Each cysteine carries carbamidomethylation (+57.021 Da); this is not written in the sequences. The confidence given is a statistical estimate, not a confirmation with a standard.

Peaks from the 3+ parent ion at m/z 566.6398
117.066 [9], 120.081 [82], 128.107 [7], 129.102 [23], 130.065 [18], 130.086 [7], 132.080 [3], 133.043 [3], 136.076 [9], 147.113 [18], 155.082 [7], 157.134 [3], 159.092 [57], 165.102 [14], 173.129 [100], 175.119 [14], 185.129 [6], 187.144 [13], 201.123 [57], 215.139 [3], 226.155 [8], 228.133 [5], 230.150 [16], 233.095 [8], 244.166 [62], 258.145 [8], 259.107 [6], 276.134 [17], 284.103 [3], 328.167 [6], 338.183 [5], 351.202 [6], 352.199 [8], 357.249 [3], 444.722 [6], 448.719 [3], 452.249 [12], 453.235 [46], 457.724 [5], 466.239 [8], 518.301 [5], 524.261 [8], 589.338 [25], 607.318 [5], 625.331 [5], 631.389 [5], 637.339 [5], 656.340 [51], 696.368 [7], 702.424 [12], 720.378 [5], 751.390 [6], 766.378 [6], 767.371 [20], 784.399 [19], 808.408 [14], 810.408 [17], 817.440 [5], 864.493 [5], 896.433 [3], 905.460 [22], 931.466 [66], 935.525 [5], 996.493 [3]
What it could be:
#1 TLHTTAANWLTMIPK (very high, 99%)
Chemical formula: C77H124N20O21S | Theoretical neutral mass: 1696.8971 Da | Precursor error: +0.3 ppm | Bond coverage: 10 of 14 | Observed mass: 1696.898 Da
Fragment assignments: 147.11 [y1], 244.17 [y2], 357.25 [y3], 589.34 [y5], 702.42 [y6], 215.14 [b2], 352.20 [b3], 625.33 [b6], 696.37 [b7], 810.41 [b8], 996.49 [b9], 129.10 [y1-H2O], 130.09 [y1-NH3], 226.16 [y2-H2O], 607.32 [b6-H2O], 187.14 [a2], 159.09 [immonium W]
Probable co-eluting peptide: DLPGNLWYR, charge 2, m/z 567.29; its peaks: 175.12 [y1], 338.18 [y2], 524.26 [y3], 751.39 [y5], 808.41 [y6], 905.46 [y7]

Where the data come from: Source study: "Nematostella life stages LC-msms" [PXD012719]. Species: Nematostella vectensis. Eggs dejellied with cysteine; lysis in 8 M urea/ammonium bicarbonate, DTT/iodoacetamide, trypsin digestion, C18 StageTip desalting; nanoUHPLC 180-min gradient on 50 cm PepMap C18, Q Exactive Plus, data-dependent top-15 HCD. The proteins had been digested by trypsin. The fragmentation method was HCD.